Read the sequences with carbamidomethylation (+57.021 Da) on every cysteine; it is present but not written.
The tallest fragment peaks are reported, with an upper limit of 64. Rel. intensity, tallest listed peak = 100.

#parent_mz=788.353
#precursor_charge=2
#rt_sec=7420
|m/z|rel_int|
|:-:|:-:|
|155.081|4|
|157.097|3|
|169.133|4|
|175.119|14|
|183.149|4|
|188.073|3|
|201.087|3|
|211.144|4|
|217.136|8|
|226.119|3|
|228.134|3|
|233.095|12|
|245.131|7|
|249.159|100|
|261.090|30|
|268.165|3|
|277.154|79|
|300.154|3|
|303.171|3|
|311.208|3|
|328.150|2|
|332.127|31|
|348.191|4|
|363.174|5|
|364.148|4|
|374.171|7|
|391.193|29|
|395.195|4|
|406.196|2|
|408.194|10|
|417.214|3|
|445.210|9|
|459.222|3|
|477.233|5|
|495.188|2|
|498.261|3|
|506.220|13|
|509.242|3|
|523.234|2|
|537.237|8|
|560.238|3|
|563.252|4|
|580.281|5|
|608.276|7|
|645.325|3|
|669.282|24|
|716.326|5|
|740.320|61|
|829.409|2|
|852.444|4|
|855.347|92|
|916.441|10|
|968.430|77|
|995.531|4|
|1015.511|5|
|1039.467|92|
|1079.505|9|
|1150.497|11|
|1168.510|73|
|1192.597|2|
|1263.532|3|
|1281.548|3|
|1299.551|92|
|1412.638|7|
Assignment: YLMEALDAYDSER, 99%
Mods: none
Formula: C68H102N16O25S
Calculated mass: 1574.6923 Da
Bonds covered: 11 of 12
From protein: Beta sliding clamp (dnaN, O67725)
Observed mass: 1574.691 Da
Order taken from the database: S11-E12
Annotated peaks: 175.119 y1; 201.087 int(EA); 217.136 int(LM-CO); 233.095 int(ME-CO); 245.131 int(LM); 249.159 a2; 261.090 int(ME); 277.154 b2; 300.154 int(ALD); 332.127 int(MEA); 374.171 int(LME); 391.193 y3; 408.194 b3; 445.210 int(LMEA); 506.220 y4; 509.242 a4; 537.237 b4; 580.281 a5; 608.276 b5; 669.282 y5; 740.320 y6; 855.347 y7; 968.430 y8; 1039.467 y9; 1150.497 y10-H2O; 1168.510 y10; 1281.548 y11-H2O; 1299.551 y11; 1412.638 y12
Probably co-isolated: GVAGPLYSISAYTM(ox)K (2+), giving 157.097 b2; 228.134 b3; 395.195 y3; 716.326 y6; 829.409 y7; 916.441 y8; 1079.505 y9; 1192.597 y10

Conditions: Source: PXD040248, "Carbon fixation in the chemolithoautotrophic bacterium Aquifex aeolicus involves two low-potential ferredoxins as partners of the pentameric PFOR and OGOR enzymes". The sample under study is from Aquifex aeolicus. Sample conditions: strain: VF5; material: cells; medium: SME mineral medium with thiosulfate under H2/CO2; time: late exponential phase; extract: total protein extract (5% SDS), S-Trap digestion. The digest was prepared with trypsin. Fragmentation: HCD; instrument: Q Exactive.